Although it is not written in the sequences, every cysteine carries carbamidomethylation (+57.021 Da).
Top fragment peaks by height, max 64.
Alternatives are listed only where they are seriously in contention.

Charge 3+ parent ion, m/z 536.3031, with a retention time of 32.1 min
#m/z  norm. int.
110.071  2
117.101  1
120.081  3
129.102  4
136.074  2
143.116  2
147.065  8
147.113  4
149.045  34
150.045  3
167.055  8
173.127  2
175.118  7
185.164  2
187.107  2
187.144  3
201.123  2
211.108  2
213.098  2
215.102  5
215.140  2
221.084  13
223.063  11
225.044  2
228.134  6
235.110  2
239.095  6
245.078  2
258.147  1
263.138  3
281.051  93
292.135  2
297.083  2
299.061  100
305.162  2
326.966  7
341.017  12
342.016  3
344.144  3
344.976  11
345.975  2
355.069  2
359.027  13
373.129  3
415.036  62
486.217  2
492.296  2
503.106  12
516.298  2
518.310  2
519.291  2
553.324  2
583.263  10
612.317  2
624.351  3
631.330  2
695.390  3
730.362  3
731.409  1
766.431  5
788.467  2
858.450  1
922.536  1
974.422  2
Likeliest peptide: VQVLGSTGVAAAAGLHR
Match confidence: 0.90
Mods: none | Elemental formula: C69H119N23O21 | Calculated mass: 1605.8951 Da | Organism: Bos taurus | Neutral mass: 1605.887 Da | Order not fixed by the main ion series: V1-Q2, V3-T7, G8-V9, A13-H16
Ions assigned:
mz,ion
175.118,y1
228.134,b2
766.431,y8
695.390,y7
624.351,y6
110.071,imm. H
553.324,y5
211.108,b2-NH3
922.536,y10

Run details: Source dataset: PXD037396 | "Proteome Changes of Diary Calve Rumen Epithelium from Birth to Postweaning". The sample was prepared from Bos taurus. Rumen epithelium ground in liquid nitrogen, lysed in urea buffer, reduced, alkylated, acetone precipitated, trypsin digested and C18 desalted. Label-free nanoLC-MS/MS on a C18 column with a Q Exactive HF, data-dependent top-40 HCD. Recorded for this sample: strain: Holstein; material: rumen epithelium. Cleaved with trypsin. MS instrument: Q Exactive HF | fragmentation: HCD.